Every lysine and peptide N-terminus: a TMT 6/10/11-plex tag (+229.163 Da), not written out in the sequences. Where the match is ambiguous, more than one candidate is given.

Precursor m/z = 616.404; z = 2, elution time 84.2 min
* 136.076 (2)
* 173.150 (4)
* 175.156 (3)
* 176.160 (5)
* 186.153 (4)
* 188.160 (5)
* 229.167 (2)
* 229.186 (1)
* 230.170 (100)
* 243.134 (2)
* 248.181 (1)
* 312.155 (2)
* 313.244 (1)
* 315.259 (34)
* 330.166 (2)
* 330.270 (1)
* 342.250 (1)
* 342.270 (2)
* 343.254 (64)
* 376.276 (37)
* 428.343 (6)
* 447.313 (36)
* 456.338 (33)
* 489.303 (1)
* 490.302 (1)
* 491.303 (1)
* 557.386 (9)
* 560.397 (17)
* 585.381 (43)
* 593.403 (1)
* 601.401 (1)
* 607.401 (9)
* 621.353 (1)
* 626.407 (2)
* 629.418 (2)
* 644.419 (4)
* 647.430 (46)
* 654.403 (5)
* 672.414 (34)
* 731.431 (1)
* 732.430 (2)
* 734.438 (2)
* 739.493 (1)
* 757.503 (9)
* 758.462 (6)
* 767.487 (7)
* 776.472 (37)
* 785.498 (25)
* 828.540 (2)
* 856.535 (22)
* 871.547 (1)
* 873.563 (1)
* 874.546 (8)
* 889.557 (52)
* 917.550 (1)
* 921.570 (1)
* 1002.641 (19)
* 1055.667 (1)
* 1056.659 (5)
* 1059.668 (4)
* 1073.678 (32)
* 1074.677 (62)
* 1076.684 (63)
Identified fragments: 376.28 y1, 447.31 y2, 560.40 y3, 647.43 y4, 776.47 y5, 889.56 y6, 343.25 b1, 456.34 b2, 585.38 b3, 672.41 b4, 785.50 b5, 856.54 b6, 629.42 y4-H2O, 758.46 y5-H2O, 871.55 y6-H2O, 654.40 b4-H2O, 767.49 b5-H2O, 315.26 a1, 428.34 a2, 557.39 a3, 644.42 a4, 757.50 a5, 828.54 a6, 607.40 parent-H2O++, 243.13 internal LE, 312.16 internal LES-H2O, 330.17 internal LES, 230.17 tag ion
Putative peptide: LLESLAK 99%
Molecular formula: C51[13C]8H104N10[15N]2O15
Backbone bonds with an ion: 6 of 6
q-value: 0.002
Species: Drosophila melanogaster

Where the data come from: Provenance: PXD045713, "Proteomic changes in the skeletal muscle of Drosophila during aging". Sample source (organism): Drosophila melanogaster. Sample conditions: run type: fraction series; strain: w1118; material: thorax (skeletal muscle), male; mixed conditions: age 1 week and 8 weeks; fraction: 7. The proteins underwent trypsin digestion. Acquisition: HCD on Orbitrap Fusion.